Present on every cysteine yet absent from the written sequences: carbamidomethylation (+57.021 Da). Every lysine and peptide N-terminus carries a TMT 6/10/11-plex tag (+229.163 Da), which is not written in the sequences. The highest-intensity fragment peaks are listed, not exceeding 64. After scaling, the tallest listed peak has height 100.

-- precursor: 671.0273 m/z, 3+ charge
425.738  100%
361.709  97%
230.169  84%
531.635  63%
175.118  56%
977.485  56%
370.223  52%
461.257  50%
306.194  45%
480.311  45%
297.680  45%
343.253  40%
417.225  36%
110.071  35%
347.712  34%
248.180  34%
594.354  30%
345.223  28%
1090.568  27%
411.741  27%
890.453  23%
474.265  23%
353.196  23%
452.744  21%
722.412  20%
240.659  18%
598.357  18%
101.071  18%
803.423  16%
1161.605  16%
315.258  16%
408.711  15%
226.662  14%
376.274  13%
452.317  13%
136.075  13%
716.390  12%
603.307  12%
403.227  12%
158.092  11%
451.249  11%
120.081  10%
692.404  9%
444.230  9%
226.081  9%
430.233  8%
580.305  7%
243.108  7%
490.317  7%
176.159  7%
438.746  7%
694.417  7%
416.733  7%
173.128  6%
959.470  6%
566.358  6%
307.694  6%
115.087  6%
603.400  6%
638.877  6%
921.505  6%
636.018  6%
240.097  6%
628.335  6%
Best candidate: LHNQQALSSSIEEGLR
Posterior probability: 0.99
Alternatives: -
Mods: only the fixed ones | Theoretical neutral mass: 2010.0697 Da | Precursor error: -4.8 ppm | Share of listed intensity explained: 68% | Bonds covered: 14 of 15 | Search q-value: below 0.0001 | Organism: Mus musculus | Measured neutral mass: 2010.060 Da
Assigned peaks:
mz,ion
175.12,y(1)
345.22,y(3)
474.27,y(4)
603.31,y(5)
716.39,y(6)
803.42,y(7)
890.45,y(8)
977.49,y(9)
1090.57,y(10)
1161.61,y(11)
343.25,b(1)
480.31,b(2)
240.66,b(2)^2
594.35,b(3)
297.68,b(3)^2
722.41,b(4)
361.71,b(4)^2
425.74,b(5)^2
921.51,b(6)
461.26,b(6)^2
158.09,y(1)-NH3
959.47,y(9)-H2O
353.20,b(4)-NH3^2
416.73,b(5)-H2O^2
417.23,b(5)-NH3^2
452.74,b(6)-NH3^2
315.26,a(1)
452.32,a(2)
566.36,a(3)
694.42,a(4)
243.11,internal NQ
101.07,immonium Q
110.07,immonium H
230.17,tag ion

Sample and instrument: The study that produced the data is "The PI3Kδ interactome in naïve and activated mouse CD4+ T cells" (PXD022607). Organism: Mus musculus. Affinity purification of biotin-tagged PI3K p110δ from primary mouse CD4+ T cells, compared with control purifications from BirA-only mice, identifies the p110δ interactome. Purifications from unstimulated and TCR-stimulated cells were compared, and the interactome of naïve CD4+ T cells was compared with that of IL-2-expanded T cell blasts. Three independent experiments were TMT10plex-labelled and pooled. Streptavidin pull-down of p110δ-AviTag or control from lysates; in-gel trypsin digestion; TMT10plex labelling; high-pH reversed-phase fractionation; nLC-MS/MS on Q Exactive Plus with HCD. Sample details: material: CD4+ T cell blasts; extract: streptavidin affinity purification; mixed: p110δ-AviTag vs control pull-down, unstimulated vs TCR-stimulated. Cleavage enzyme: trypsin. The mass spectrometer used was Q Exactive Plus, with HCD as the fragmentation method.